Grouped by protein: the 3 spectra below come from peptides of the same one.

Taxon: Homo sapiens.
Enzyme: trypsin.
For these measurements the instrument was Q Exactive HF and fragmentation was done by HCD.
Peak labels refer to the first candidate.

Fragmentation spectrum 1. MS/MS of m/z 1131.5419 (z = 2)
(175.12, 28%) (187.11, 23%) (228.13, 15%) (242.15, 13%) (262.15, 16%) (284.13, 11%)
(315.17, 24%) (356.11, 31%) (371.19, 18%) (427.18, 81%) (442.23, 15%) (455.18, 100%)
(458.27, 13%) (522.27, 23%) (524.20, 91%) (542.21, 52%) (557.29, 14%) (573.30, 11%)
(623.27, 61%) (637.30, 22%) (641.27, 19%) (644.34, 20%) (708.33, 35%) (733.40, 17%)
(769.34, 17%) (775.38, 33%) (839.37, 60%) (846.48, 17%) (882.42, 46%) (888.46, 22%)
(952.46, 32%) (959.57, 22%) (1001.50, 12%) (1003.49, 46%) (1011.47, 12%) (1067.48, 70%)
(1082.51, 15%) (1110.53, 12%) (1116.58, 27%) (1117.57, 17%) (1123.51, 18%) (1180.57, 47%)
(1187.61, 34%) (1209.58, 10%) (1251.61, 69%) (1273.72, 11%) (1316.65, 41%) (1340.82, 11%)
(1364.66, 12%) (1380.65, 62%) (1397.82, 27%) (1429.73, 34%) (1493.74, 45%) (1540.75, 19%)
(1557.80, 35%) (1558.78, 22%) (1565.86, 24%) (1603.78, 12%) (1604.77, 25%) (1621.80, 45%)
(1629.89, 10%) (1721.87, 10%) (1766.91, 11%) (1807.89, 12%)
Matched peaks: 175.12 [y1+ +R], 262.15 [y2+ +S], 522.27 [y4+ +M(ox)L], 637.30 [y5+ +D], 708.33 [y6+ +A], 839.37 [y7+ +M], 952.46 [y8+ +I], 1067.48 [y9+ +D], 1180.57 [y10+ +L], 1251.61 [y11+ +A], 1380.65 [y12+ +E], 1493.74 [y13+ +L], 1621.80 [y14+ +Q], 1807.89 [y16+ +SV], 356.11 [b3+ +(pyro)-QED], 455.18 [b4+ +V], 542.21 [b5+ +S], 641.27 [b6+ +V], 769.34 [b7+ +Q], 882.42 [b8+ +L], 1011.47 [b9+ +E], 1082.51 [b10+ +A], 458.27 [y4-CH4SO+], 573.30 [y5-CH4SO+], 644.34 [y6-CH4SO+], 775.38 [y7-CH4SO+], 888.46 [y8-CH4SO+], 1003.49 [y9-CH4SO+], 1116.58 [y10-CH4SO+], 1187.61 [y11-CH4SO+], 1316.65 [y12-CH4SO+], 1429.73 [y13-CH4SO+], 1557.80 [y14-CH4SO+], 1603.78 [y14-H2O+], 1604.77 [y14-NH3+], 524.20 [b5-H2O+], 623.27 [b6-H2O+], 427.18 [a4+], 187.11 [internal VS], 228.13 [internal VQ], 242.15 [internal QL], 315.17 [internal SVQ], 371.19 [internal QLE], 442.23 [internal QLEA]
Best match: (pyro)-QEDVSVQLEALDIMADM(ox)LSR (confidence 0.99)

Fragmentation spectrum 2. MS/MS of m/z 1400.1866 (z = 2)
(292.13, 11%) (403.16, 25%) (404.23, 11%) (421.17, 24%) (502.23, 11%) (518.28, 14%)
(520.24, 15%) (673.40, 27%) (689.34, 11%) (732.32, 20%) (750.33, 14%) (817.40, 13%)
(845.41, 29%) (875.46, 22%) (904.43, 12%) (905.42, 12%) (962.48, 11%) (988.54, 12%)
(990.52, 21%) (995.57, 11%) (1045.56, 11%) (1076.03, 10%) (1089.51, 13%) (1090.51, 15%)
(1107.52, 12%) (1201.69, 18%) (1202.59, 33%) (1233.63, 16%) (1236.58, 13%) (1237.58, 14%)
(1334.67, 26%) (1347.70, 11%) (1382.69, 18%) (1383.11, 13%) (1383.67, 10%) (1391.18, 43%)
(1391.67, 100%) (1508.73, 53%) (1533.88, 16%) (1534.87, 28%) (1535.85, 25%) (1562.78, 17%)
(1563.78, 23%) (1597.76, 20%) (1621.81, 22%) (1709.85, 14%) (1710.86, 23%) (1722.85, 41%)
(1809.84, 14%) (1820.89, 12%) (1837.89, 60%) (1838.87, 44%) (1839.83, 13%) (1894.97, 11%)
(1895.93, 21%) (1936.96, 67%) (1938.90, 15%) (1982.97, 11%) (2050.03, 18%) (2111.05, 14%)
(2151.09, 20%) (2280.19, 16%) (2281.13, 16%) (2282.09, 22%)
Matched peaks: 673.40 [y5+], 875.46 [y7+ +SD], 988.54 [y8+ +L], 1233.63 [y10+ +NM], 1334.67 [y11+ +T], 1508.73 [y12+ +C(pam)], 1621.81 [y13+ +L], 1722.85 [y14+ +T], 1837.89 [y15+ +D], 1936.96 [y16+ +V], 2050.03 [y17+ +I], 2151.09 [y18+ +T], 1076.03 [y18++], 421.17 [b3+ +EYQ], 520.24 [b4+ +V], 750.33 [b6+ +ET], 962.48 [b8+ +IV], 403.16 [b3-H2O+], 502.23 [b4-H2O+], 732.32 [b6-H2O+], 845.41 [b7-H2O+], 1391.18 [p-H2O++], 1391.67 [p-NH3++], 292.13 [internal YQ]
Best match: EYQVETIVDTLC(pam)TNMLSDKEQLR (confidence 0.99)

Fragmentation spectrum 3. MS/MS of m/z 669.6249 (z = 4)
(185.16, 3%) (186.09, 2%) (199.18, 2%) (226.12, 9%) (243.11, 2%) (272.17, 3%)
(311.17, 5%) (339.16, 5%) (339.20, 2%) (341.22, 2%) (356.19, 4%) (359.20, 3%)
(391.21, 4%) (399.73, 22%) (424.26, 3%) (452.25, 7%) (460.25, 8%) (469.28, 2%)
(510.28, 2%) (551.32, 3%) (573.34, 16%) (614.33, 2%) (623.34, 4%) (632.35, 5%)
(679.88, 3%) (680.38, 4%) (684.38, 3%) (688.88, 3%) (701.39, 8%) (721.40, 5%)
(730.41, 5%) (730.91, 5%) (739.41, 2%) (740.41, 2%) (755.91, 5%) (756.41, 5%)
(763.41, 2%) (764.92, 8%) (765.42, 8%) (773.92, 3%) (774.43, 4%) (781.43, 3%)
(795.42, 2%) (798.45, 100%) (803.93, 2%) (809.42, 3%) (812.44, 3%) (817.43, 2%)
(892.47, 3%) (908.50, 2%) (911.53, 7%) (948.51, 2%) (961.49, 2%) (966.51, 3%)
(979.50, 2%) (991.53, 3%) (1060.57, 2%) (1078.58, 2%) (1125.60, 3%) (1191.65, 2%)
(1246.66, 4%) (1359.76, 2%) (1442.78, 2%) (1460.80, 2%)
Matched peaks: 272.17 [y2+ +PR], 359.20 [y3+ +S], 460.25 [y4+ +T], 573.34 [y5+ +L], 701.39 [y6+ +Q], 798.45 [y7+ +P], 399.73 [y7++], 911.53 [y8+ +L], 186.09 [b2+ +QG], 243.11 [b3+ +G], 356.19 [b4+ +L], 469.28 [b5+ +L], 966.51 [b9+], 632.35 [b12++ +PSI], 688.88 [b13++ +L], 739.41 [b14++ +T], 781.43 [y7-NH3+], 391.21 [y7-NH3++], 339.16 [b4-NH3+], 452.25 [b5-NH3+], 551.32 [b6-NH3+], 812.44 [b8-NH3+], 948.51 [b9-H2O+], 1246.66 [b12-NH3+], 623.34 [b12-H2O++], 679.88 [b13-H2O++], 680.38 [b13-NH3++], 1460.80 [b14-NH3+], 730.41 [b14-H2O++], 730.91 [b14-NH3++], 817.43 [b15-H2O++], 226.12 [internal PQ], 339.20 [internal LPQ], 341.22 [internal GGLL]
Best match: QGGLLVNFHPSILTC(pam)LLPQLTSPR (confidence 0.99)

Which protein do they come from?
Cullin-associated NEDD8-dissociated protein 1 (CAND1, Q86VP6).

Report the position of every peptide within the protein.
EYQVETIVDTLCTNMLSDKEQLR (81-103), QEDVSVQLEALDIMADMLSR (145-164), QGGLLVNFHPSILTCLLPQLTSPR (165-188).

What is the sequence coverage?
67 of 1230 residues; coverage 5%.